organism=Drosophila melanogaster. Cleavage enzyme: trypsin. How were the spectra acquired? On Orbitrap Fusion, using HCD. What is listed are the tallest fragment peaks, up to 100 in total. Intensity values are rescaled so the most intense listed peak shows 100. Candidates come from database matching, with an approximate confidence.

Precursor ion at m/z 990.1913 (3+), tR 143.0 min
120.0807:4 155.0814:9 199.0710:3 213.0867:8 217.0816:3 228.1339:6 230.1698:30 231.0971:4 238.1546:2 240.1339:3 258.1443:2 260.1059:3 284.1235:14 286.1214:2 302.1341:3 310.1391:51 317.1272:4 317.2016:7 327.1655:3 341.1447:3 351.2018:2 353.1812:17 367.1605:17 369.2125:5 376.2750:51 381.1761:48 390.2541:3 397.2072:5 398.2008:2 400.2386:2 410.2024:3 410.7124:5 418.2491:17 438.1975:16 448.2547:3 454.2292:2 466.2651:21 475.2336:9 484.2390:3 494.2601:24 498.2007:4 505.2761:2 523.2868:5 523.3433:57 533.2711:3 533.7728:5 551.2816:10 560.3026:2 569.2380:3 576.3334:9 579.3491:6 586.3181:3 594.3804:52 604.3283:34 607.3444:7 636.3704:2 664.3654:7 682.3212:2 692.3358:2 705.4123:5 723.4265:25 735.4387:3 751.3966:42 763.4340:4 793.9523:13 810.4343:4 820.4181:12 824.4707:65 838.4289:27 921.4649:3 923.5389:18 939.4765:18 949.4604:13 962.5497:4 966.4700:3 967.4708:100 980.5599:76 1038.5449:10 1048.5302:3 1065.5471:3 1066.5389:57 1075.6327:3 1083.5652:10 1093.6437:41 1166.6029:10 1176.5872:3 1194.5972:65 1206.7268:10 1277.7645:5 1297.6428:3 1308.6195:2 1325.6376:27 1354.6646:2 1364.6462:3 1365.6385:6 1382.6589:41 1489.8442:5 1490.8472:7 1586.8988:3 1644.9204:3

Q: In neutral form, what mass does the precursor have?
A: It comes to 2967.552 Da, via (m/z − 1.00728) × 3.

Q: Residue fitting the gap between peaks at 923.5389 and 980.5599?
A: The interval measures 57.0210 and matches glycine (G), residue mass 57.0215.

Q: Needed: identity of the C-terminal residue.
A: Lysine, symbol K.

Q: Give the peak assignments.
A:
y1+ 376.2750
y2+ 523.3433
y3+ 594.3804
y4+ 723.4265
y5+ 824.4707
y6+ 923.5389
y7+ 980.5599
y8+ 1093.6437
y9+ 1206.7268
y10+ 1277.7645
y12+ 1489.8442
y13+ 1586.8988
y13++ 793.9523
b1+ 317.2016
b2+ 418.2491
b3+ 604.3283
b4+ 751.3966
b5+ 838.4289
b6+ 967.4708
b7+ 1066.5389
b8+ 1194.5972
b9+ 1325.6376
b10+ 1382.6589
y4-H2O+ 705.4123
y7-H2O+ 962.5497
y8-H2O+ 1075.6327
b2-H2O+ 400.2386
b3-H2O+ 586.3181
b5-H2O+ 820.4181
b6-H2O+ 949.4604
b7-H2O+ 1048.5302
b8-H2O+ 1176.5872
b9-NH3+ 1308.6195
b10-H2O+ 1364.6462
b10-NH3+ 1365.6385
a2+ 390.2541
a3+ 576.3334
a5+ 810.4343
a6+ 939.4765
a7+ 1038.5449
a8+ 1166.6029
a9+ 1297.6428
a10+ 1354.6646
internal-GP 155.0814
internal-SE-H2O 199.0710
internal-PD 213.0867
internal-SE 217.0816
internal-VQ 228.1339
internal-TE 231.0971
internal-GVT-H2O 240.1339
internal-GVT 258.1443
internal-QM 260.1059
internal-PDA 284.1235
internal-MGP 286.1214
internal-TEA 302.1341
internal-PPD 310.1391
internal-QMG 317.1272
internal-GPPD 367.1605
internal-PPDA 381.1761
internal-PDAI 397.2072
internal-PPDAI 494.2601
internal-PPDAIL 607.3444
imm F 120.0807
tag ion 230.1698
y12+ M+1 1490.8472

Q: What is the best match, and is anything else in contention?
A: [TMT6plex]-STWFSEVQMGPPDAILGVTEAFK[TMT6plex], probability 0.99

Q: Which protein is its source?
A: Aspartate aminotransferase (Got2-RA, H5V866), residues 32 to 54 (other genes whose proteins hold it: 1).

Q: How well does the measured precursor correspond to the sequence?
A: With a calculated m/z of 990.1892, the error comes to +2.1 ppm.

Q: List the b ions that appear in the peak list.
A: b1, b2, b3, b4, b5, b6, b7, b8, b9 and b10.

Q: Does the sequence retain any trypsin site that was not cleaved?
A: Missed sites: 0.